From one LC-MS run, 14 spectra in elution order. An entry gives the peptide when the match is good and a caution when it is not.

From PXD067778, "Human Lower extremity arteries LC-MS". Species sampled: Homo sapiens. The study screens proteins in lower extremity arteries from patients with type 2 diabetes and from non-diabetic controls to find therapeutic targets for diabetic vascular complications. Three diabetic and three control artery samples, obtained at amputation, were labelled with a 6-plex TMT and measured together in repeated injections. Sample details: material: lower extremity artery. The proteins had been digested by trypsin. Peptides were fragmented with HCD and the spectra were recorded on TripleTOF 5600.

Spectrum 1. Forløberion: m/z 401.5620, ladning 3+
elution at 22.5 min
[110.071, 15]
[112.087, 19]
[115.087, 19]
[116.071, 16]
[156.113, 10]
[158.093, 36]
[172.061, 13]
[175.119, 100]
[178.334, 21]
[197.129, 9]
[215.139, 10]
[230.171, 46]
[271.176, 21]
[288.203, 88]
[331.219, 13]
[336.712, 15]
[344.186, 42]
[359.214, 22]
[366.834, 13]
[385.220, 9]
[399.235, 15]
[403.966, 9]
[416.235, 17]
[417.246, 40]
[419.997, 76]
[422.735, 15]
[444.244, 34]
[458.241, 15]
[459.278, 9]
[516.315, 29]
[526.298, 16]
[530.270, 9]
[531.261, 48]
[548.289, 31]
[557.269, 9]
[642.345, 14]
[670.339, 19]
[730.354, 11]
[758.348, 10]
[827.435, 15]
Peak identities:
- y1, 175.119
- y2, 288.203
- y3, 417.246
- y4, 516.315
- y5(2+), 336.712
- y7(2+), 422.735
- b1, 359.214
- b2, 416.235
- b3, 531.261
- b4(2+), 344.186
- b6(2+), 458.241
- y1-17, 158.093
- y2-17, 271.176
- y3-18, 399.235
- y6-18(2+), 385.220
- y7-17, 827.435
- b4-17, 670.339
- a1, 331.219
- R-17 immonium, 112.087
- intact tag, 230.171
Candidate peptides:
* (tmt)-EGDRVEIR [99%]
Theoretical neutral mass: 1201.6618 Da
Residues whose order the peaks leave open: none

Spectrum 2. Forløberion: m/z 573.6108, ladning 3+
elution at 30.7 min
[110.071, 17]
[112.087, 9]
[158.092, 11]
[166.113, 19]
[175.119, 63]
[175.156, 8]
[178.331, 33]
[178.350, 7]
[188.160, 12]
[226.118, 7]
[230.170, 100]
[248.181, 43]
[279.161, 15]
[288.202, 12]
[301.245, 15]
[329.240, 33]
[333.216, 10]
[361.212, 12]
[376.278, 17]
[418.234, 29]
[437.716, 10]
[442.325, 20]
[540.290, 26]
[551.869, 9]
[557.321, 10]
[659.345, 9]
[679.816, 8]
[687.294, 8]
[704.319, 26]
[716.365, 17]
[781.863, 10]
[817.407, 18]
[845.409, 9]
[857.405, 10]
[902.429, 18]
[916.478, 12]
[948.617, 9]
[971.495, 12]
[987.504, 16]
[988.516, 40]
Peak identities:
- y1, 175.119
- y2(2+), 166.113
- y4, 557.321
- y4(2+), 279.161
- y6, 817.407
- y7(2+), 437.716
- y13(2+), 679.816
- b1, 361.212
- b2, 418.234
- b5, 659.345
- b6, 716.365
- b7, 845.409
- b8, 902.429
- y1-17, 158.092
- y4-17, 540.290
- y7-17, 857.405
- a1, 333.216
- R-17 immonium, 112.087
- intact tag, 230.170
Candidate peptides:
* (tmt)-MGPSGGEGMEPERR [99%]
Theoretical neutral mass: 1717.8079 Da
Residues whose order the peaks leave open: P3-G5, M9-E10, P11-E12

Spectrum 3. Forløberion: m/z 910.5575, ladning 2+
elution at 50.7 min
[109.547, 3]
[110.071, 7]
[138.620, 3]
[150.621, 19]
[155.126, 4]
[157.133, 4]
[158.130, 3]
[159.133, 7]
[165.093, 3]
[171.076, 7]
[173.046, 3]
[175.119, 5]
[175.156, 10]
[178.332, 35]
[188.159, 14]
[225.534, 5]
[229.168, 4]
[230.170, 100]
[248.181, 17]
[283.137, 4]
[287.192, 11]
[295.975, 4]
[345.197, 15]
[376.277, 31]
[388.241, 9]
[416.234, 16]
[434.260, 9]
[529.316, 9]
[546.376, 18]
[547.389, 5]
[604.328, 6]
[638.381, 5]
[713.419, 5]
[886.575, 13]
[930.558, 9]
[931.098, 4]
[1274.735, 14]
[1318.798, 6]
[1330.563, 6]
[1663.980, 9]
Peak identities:
- y1, 376.277
- y3, 546.376
- b1, 345.197
- b2, 416.234
- b3, 529.316
- b4, 886.575
- b8, 1274.735
- a2, 388.241
- intact tag, 230.170
Candidate peptides:
* (tmt)-DALK(tmt)SSVDAVK(tmt) [99%]
Theoretical neutral mass: 1819.1023 Da
Residues whose order the peaks leave open: S5-D8, A9-V10

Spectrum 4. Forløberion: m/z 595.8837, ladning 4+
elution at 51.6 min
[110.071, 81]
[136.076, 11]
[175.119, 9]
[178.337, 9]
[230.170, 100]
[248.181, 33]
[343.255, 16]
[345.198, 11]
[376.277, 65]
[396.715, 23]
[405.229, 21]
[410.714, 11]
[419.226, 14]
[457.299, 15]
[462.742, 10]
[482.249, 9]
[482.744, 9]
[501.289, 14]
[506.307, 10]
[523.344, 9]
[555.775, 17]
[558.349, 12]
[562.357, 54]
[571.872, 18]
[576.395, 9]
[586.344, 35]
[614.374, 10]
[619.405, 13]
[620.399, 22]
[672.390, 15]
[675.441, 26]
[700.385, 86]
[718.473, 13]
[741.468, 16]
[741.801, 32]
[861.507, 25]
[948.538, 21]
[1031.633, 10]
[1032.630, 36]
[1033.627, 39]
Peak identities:
- y1, 376.277
- y5(2+), 523.344
- y6(2+), 571.872
- y7(2+), 620.399
- b3, 619.405
- b4, 718.473
- Y immonium, 136.076
- intact tag, 230.170
Candidate peptides:
* (tmt)-YLIVVRPAPPPSQK(tmt)K(tmt) [90%]
Theoretical neutral mass: 2379.4975 Da
Residues whose order the peaks leave open: Y1-I3, V5-A8, P11-K14
Probably mixed in: (tmt)-LNENHSGELWK(tmt) (3+), giving b2 457.299, y2 562.357, b3 586.344, y3 675.441, b4 700.385, y5 861.507, y6 948.538

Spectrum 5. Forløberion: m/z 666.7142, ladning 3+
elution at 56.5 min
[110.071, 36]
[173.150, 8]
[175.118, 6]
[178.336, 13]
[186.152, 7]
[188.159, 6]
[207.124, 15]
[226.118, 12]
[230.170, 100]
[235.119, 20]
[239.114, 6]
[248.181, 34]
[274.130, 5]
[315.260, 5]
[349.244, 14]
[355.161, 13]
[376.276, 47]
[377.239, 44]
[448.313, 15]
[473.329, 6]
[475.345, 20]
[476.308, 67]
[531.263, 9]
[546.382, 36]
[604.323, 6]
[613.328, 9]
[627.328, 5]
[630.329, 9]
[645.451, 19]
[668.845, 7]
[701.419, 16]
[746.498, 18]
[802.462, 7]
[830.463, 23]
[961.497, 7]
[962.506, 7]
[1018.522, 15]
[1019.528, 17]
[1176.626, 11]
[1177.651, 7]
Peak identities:
- y1, 376.276
- y2, 475.345
- y3, 546.382
- y4, 645.451
- y5, 746.498
- b1, 377.239
- b2, 476.308
- b4, 701.419
- b5, 830.463
- b6, 961.497
- b7, 1018.522
- a1, 349.244
- a2, 448.313
- a5, 802.462
- internal PH-28, 207.124
- internal PQ, 226.118
- internal PH, 235.119
- internal HT, 239.114
- internal PQE, 355.161
- H immonium, 110.071
- intact tag, 230.170
- b6 isotope, 962.506
- b7 isotope, 1019.528
Candidate peptides:
* (tmt)-FVPQEMGPHTVAVK(tmt) [99%]
Theoretical neutral mass: 1997.1174 Da
Residues whose order the peaks leave open: P3-Q4, P8-H9

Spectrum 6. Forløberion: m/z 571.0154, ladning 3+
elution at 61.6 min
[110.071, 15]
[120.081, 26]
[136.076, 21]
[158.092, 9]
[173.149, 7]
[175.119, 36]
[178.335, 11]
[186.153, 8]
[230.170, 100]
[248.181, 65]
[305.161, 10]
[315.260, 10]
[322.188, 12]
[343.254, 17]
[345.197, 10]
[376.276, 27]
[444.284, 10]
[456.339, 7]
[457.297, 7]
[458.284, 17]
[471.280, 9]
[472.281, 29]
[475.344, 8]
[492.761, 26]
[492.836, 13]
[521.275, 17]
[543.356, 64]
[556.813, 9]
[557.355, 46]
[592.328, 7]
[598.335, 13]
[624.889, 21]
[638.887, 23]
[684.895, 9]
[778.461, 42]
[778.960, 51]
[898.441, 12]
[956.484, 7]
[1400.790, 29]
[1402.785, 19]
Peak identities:
- y1, 175.119
- y2, 322.188
- y4, 598.335
- y7, 898.441
- y9(2+), 684.895
- b1, 343.254
- b2, 456.339
- b5(2+), 492.836
- b6(2+), 557.355
- b7(2+), 638.887
- y1-17, 158.092
- y2-17, 305.161
- a1, 315.260
- F immonium, 120.081
- Y immonium, 136.076
- intact tag, 230.170
Candidate peptides:
* (tmt)-LLK(tmt)GNEYIFR [50%]
* (tmt)-IIK(tmt)GNEYIFR [50%]
I/L variants: identical fragment masses.

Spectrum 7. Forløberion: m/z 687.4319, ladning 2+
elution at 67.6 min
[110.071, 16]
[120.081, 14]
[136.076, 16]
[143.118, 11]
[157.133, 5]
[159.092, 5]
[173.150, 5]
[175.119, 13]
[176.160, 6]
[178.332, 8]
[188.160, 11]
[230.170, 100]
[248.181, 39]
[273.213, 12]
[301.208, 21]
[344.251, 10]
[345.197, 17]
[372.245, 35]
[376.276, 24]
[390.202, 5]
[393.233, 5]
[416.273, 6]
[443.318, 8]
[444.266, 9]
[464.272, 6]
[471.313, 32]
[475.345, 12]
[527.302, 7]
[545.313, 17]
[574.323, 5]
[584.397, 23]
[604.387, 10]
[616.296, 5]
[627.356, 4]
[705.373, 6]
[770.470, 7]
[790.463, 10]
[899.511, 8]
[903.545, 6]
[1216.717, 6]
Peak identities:
- y1, 376.276
- y2, 475.345
- y3, 604.387
- y4, 790.463
- y5, 903.545
- b1, 301.208
- b2, 372.245
- b3, 471.313
- b4, 584.397
- b5, 770.470
- b6, 899.511
- a1, 273.213
- a2, 344.251
- a3, 443.318
- W immonium, 159.092
- intact tag, 230.170
Candidate peptides:
* (tmt)-AAVLWEVK(tmt) [99%]
Theoretical neutral mass: 1372.8484 Da
Residues whose order the peaks leave open: none

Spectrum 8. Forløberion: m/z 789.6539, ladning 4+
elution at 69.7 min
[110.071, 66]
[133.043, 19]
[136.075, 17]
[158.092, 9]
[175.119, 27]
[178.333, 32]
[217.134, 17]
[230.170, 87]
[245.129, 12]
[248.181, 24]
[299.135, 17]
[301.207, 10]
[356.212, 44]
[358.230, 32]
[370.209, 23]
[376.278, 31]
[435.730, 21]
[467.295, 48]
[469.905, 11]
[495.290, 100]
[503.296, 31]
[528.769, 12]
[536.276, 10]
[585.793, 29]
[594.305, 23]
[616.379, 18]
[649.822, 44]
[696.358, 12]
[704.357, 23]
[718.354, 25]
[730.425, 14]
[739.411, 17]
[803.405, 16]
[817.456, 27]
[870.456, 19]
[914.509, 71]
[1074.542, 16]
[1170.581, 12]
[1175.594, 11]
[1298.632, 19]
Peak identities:
- y1, 175.119
- y5, 503.296
- y6, 616.379
- y7, 730.425
- y8, 817.456
- y9, 914.509
- y10, 1074.542
- y11, 1175.594
- b1, 301.207
- b2, 358.230
- b3, 495.290
- b5, 739.411
- b5(2+), 370.209
- b6, 870.456
- b6(2+), 435.730
- b7(2+), 528.769
- b8, 1170.581
- b8(2+), 585.793
- b9, 1298.632
- b9(2+), 649.822
- b10(2+), 718.354
- b12(2+), 803.405
- y1-17, 158.092
- a3, 467.295
- internal PF-28, 217.134
- internal PF, 245.129
- internal PSN, 299.135
- H immonium, 110.071
- C(cam) immonium, 133.043
- Y immonium, 136.075
- intact tag, 230.170
Candidate peptides:
* (tmt)-AGHPFMWNQHLGYVLTC(cam)PSNLGTGLR [99%]
Theoretical neutral mass: 3154.5796 Da
Residues whose order the peaks leave open: P4-F5, L11-G12, Y13-L15, G22-L25

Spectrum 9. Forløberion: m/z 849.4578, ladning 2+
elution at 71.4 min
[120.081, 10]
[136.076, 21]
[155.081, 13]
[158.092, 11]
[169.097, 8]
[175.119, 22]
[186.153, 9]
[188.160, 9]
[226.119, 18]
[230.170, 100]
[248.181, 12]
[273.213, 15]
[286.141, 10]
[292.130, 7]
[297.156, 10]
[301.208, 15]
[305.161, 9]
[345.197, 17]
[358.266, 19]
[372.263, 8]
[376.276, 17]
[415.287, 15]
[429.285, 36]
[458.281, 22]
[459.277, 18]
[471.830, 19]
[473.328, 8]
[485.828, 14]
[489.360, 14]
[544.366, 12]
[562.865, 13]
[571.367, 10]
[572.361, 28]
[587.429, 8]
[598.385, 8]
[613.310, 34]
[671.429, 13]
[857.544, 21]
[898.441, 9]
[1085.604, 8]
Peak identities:
- y1, 175.119
- y4, 613.310
- y7, 898.441
- b1, 301.208
- b3, 459.277
- b4, 572.361
- b5, 671.429
- b9, 1085.604
- y1-17, 158.092
- y2-17, 305.161
- a1, 273.213
- a4, 544.366
- internal VEG, 286.141
- F immonium, 120.081
- Y immonium, 136.076
- intact tag, 230.170
Candidate peptides:
* (tmt)-ATGLVEGLDYQFR [99%]
Theoretical neutral mass: 1696.8987 Da
Residues whose order the peaks leave open: T2-G3, G7-D9, Y10-F12

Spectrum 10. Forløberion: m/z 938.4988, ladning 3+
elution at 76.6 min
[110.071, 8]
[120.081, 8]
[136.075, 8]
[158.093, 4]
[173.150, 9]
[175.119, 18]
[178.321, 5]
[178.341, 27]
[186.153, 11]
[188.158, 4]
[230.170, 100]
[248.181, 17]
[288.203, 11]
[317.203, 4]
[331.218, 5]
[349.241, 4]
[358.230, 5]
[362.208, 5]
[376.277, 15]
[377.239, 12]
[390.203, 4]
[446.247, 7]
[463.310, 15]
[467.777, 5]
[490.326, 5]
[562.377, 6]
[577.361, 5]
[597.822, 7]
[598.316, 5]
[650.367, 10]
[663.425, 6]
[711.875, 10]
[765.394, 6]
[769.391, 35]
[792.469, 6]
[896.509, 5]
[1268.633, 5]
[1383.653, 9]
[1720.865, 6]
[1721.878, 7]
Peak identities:
- y1, 376.277
- y2, 463.310
- y3, 562.377
- y4, 663.425
- y5, 792.469
- b1, 317.203
- b2, 446.247
- b4(2+), 467.777
- b6(2+), 597.822
- b8(2+), 711.875
- b9(2+), 769.391
- b11, 1721.878
- intact tag, 230.170
Candidate peptides:
* (tmt)-SEMK(tmt)MEIDDLASNVETVSK(tmt) [99%]
Theoretical neutral mass: 2812.4807 Da
Residues whose order the peaks leave open: M3-K4, M5-E6, I7-D8, L10-A11, S12-V14

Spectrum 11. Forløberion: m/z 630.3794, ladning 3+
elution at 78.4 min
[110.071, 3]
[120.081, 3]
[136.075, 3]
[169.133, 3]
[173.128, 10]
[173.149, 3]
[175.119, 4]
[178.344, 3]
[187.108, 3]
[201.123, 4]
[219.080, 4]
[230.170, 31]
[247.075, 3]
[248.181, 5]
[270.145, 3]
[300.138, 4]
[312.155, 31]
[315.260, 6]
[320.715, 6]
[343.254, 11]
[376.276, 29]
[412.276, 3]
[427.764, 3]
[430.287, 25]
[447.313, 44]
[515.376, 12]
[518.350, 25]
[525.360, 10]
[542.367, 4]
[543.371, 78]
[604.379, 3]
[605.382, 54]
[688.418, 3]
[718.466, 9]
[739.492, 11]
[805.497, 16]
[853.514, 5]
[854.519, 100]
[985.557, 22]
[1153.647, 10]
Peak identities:
- y1, 376.276
- y2, 447.313
- y3, 518.350
- y4, 605.382
- y5, 718.466
- y6, 805.497
- b1, 343.254
- b2, 430.287
- b3, 543.371
- b5, 739.492
- b6, 854.519
- b7, 985.557
- b2-18, 412.276
- b3-18, 525.360
- b9-18, 1153.647
- a1, 315.260
- a3, 515.376
- internal SI-28, 173.128
- internal VS, 187.108
- internal SI, 201.123
- internal DM-28, 219.080
- internal DM, 247.075
- internal PVD, 312.155
- intact tag, 230.170
Candidate peptides:
* (tmt)-ISIPVDMVSISAAK(tmt) [99%]
Theoretical neutral mass: 1888.1109 Da
Residues whose order the peaks leave open: P4-V5

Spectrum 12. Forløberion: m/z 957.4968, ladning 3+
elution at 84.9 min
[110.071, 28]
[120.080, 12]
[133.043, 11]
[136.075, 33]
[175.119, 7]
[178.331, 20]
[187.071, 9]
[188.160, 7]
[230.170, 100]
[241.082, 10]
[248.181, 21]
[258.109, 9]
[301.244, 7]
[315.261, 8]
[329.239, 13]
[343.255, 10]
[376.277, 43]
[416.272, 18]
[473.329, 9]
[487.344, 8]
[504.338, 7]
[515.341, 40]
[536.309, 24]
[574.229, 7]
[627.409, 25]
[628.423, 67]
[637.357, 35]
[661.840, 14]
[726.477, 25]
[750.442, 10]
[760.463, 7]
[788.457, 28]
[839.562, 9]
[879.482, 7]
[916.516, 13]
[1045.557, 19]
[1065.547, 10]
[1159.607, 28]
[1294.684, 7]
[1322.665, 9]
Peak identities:
- y1, 376.277
- y2, 536.309
- y3, 637.357
- y4, 750.442
- y5, 879.482
- y7, 1065.547
- b1, 329.239
- b2, 416.272
- b3, 515.341
- b4, 628.423
- b5, 788.457
- b6, 916.516
- b7, 1045.557
- b8, 1159.607
- b9, 1322.665
- a1, 301.244
- a3, 487.344
- a5, 760.463
- internal EG, 187.071
- internal QE, 258.109
- C(cam) immonium, 133.043
- Y immonium, 136.075
- intact tag, 230.170
Candidate peptides:
* (tmt)-VSVLC(cam)QENYLIQEGEEITC(cam)K(tmt) [98%]
Theoretical neutral mass: 2869.4607 Da
Residues whose order the peaks leave open: L10-E13, G14-E15

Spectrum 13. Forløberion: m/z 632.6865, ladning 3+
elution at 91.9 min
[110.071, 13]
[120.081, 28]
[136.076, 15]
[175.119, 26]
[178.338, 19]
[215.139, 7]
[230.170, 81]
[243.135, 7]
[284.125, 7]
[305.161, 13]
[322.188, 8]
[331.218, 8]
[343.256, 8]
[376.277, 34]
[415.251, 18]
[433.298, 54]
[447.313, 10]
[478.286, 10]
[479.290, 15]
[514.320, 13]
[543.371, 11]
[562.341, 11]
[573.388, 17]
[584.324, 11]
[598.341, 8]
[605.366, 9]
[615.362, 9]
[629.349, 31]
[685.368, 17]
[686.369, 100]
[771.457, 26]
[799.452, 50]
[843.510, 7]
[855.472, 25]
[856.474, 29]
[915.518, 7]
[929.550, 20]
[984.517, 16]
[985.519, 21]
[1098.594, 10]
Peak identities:
- y1, 175.119
- y2, 322.188
- y4, 584.324
- y5, 685.368
- y7, 855.472
- y8, 984.517
- b2, 415.251
- b3, 514.320
- b4, 629.349
- b5, 686.369
- b6, 799.452
- b9, 1098.594
- y2-17, 305.161
- a6, 771.457
- internal LT, 215.139
- internal LE, 243.135
- F immonium, 120.081
- Y immonium, 136.076
- intact tag, 230.170
Candidate peptides:
* (tmt)-ANVDGLLEGLTYVFR [99%]
Theoretical neutral mass: 1895.0356 Da
Residues whose order the peaks leave open: A1-N2, Y12-V13

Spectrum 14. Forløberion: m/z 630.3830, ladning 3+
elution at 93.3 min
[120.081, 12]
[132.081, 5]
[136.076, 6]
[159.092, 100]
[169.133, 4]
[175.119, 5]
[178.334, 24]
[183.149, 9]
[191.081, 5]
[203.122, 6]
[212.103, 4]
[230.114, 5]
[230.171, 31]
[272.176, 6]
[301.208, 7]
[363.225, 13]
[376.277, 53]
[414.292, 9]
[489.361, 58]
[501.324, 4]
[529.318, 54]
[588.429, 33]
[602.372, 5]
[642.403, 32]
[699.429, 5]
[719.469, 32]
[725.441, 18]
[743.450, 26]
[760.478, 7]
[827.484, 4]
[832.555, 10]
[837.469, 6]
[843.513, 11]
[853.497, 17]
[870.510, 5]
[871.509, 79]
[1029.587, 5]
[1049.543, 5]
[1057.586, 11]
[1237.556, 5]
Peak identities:
- y1, 376.277
- y2, 489.361
- y3, 588.429
- y4, 719.469
- y5, 832.555
- b1, 301.208
- b2, 414.292
- b3, 529.318
- b4, 642.403
- b5, 743.450
- b6, 871.509
- b7, 1057.586
- b5-18, 725.441
- b6-18, 853.497
- a3, 501.324
- a6, 843.513
- internal TQ-18, 212.103
- internal TQ, 230.114
- W immonium, 159.092
- intact tag, 230.171
Candidate peptides:
* (tmt)-ALDLTQWLMVLK(tmt) [99%]
Theoretical neutral mass: 1888.1262 Da
Residues whose order the peaks leave open: none